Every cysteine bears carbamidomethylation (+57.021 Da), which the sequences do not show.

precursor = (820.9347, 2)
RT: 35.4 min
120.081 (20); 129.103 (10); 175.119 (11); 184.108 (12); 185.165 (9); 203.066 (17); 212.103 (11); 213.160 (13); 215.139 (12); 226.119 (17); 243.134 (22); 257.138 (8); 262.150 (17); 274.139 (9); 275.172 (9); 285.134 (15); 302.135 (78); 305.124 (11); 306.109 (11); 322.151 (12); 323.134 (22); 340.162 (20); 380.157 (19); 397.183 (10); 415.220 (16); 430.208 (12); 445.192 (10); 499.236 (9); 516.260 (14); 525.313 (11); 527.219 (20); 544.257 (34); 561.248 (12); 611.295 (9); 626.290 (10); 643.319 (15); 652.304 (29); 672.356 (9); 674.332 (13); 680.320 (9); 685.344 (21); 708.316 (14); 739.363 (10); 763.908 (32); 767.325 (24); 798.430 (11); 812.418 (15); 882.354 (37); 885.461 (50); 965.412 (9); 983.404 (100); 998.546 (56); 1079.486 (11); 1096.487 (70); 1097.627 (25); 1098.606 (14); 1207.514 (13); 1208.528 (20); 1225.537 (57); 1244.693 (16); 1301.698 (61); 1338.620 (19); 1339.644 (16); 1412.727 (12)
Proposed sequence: NPQGFVLSLCHLQK [confident, 99%]
Chemical formula: C73H117N21O20S
Explained intensity: 41%
Protein: Growth factor receptor-bound protein 7 (GRB7, Q14451)
Protein's organism: Homo sapiens
Neutral mass: 1639.855 Da
Stretches of unproven order: H11-L12, Q13-K14
Assigned peaks: 120.081 F immonium, 129.103 y1-H2O, 184.108 a2, 212.103 b2, 275.172 y2, 322.151 b3-H2O, 323.134 b3-NH3, 340.162 b3, 380.157 b4-NH3, 397.183 b4, 430.208 int(PQGF), 516.260 a5, 525.313 y4, 527.219 b5-NH3, 544.257 b5, 626.290 b6-NH3, 643.319 b6, 685.344 y5, 739.363 b13-NH3++, 763.908 y13++, 798.430 y6, 812.418 precursor-NH3++, 885.461 y7, 998.546 y8, 1244.693 y10, 1301.698 y11, 1412.727 y12-NH3

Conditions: In terms of species, the sample is from Homo sapiens. Experimental condition: run type: fraction series; strain: Hep3B; material: cells; health: hepatocellular carcinoma; method: Q Exactive, data-dependent LC-MS/MS; fraction: fraction 17. Acquired with HCD fragmentation.